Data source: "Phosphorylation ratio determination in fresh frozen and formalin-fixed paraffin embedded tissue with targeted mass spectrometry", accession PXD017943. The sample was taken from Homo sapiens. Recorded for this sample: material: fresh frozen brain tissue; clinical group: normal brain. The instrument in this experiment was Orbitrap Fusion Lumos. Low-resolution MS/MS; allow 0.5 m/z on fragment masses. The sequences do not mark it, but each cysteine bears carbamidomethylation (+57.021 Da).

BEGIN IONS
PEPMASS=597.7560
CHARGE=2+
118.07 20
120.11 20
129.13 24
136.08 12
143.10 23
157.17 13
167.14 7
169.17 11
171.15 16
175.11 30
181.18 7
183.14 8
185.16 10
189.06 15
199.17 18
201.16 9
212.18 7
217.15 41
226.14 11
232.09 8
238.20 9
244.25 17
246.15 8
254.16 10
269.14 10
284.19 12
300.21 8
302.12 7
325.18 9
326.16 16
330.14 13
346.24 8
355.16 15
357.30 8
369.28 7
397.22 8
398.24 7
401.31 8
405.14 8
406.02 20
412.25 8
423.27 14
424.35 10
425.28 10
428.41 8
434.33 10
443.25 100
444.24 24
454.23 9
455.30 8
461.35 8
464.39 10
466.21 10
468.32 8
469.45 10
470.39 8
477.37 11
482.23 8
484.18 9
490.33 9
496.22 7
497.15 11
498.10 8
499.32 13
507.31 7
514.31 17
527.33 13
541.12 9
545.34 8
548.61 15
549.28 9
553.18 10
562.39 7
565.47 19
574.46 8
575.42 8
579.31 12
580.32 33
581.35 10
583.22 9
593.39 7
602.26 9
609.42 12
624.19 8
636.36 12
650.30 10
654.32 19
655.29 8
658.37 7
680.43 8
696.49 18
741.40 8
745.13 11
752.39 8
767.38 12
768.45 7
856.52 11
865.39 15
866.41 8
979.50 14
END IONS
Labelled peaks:
- 118.07: y1 +V
- 175.11: y2 +G
- 232.09: y3 +G
- 346.24: y5 +GG
- 443.25: y6 +P
- 514.31: y7 +A
- 217.15: b2 +SE
- 330.14: b3 +L
- 752.39: b7
- 767.38: y10-H3PO4
- 199.17: b2-H2O
- 496.22: b5-H3PO4
- 654.32: b7-H3PO4
- 979.50: b12-H3PO4
- 189.06: a2
- 302.12: a3
- 583.22: b6-H3PO4 or y8-H2O
- 865.39: y10 or b10-H3PO4
- 444.24: y6 isotope
- 655.29: b7-H3PO4 isotope
Best candidate: SELPS(ph)SAPGGGGV (confidence 0.85); SELPSS(ph)APGGGGV (confidence 0.15)
Too few site-determining ions to place the modification firmly.
Modified residues: phosphorylation on S5 | Theoretical neutral mass: 1193.4965 Da | Matched intensity: 31% | From protein: FXYD domain-containing ion transport regulator 7 (FXYD7, P58549) | Residues: 68-80 | Protein's organism: Homo sapiens | Observed mass: 1193.497 Da | Residues the ladder does not order: S1-E2, P4-S6